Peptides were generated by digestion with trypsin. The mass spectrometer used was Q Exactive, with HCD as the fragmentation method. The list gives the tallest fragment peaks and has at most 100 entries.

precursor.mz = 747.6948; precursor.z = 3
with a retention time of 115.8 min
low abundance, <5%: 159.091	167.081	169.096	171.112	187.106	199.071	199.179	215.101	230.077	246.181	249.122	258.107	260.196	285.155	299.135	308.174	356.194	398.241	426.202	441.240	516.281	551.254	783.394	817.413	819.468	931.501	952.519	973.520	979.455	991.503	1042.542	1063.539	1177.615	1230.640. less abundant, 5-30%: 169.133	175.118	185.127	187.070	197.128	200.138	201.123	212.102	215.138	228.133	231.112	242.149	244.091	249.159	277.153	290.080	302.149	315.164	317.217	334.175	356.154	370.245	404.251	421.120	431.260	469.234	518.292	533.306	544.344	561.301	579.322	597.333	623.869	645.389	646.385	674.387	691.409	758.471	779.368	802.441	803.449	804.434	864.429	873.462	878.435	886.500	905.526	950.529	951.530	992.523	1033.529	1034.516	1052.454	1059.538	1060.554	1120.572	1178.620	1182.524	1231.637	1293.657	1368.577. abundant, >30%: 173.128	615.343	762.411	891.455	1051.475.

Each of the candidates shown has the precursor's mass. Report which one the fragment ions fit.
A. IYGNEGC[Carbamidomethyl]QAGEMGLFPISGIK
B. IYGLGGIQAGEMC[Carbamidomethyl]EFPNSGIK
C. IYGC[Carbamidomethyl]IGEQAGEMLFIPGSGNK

Candidate B, IYGLGGIQAGEMC[Carbamidomethyl]EFPNSGIK. Series b and y, matched ions: 5 for A, 17 for B and 2 for C.

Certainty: 0.99
Peaks accounted for:
mz,ion
228.133,GLG internal
249.159,a_2
258.107,AGE internal
260.196,y_2
277.153,b_2
285.155,GLGG internal
299.135,PNS internal
308.174,y_6(2+)
317.217,y_3
334.175,b_3
356.154,PNSG internal
356.194,GGIQ internal
404.251,y_4
421.120,EMC[Carbamidomethyl] internal
518.292,y_5
533.306,a_6
561.301,b_6
597.333,y_6-H2O
615.343,y_6
646.385,a_7
674.387,b_7
762.411,y_7
802.441,b_8
891.455,y_8
1051.475,y_9
1059.538,b_11
1182.524,y_10
1368.577,y_12